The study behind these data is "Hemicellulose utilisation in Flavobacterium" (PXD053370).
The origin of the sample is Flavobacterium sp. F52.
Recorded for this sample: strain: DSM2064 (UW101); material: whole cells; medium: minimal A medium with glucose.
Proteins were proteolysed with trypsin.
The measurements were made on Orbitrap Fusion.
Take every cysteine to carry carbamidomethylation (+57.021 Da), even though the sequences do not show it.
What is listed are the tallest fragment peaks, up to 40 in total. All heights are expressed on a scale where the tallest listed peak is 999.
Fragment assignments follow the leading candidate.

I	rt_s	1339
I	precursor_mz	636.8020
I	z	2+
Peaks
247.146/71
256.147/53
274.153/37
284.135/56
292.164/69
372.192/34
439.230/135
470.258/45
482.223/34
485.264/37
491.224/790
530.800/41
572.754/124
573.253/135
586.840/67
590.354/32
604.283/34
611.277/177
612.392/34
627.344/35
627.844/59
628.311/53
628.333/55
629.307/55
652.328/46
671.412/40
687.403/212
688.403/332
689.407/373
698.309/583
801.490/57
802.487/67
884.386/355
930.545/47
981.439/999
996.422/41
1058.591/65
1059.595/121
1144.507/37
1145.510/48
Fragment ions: 439.230 -> y3 +YTR, 611.277 -> y5 +GD, 698.309 -> y6 +S, 884.386 -> y7 +W, 981.439 -> y8 +P, 491.224 -> y8^2+, 1144.507 -> y9 +Y, 572.754 -> y9^2+, 292.164 -> b2 +KY, 482.223 -> y8-18^2+, 274.153 -> b2-18, 372.192 -> b3-17, 573.253 -> y9^2+ M+1, 1145.510 -> y9 M+1
Assignment: KYPWSGDYTR
ID confidence: 0.99
Also possible: none
Modifications: none | Formula: C59H81N15O17 | Calculated mass: 1271.5935 Da | Measured neutral mass: 1271.589 Da | Stretches of unproven order: G6-D7, Y8-R10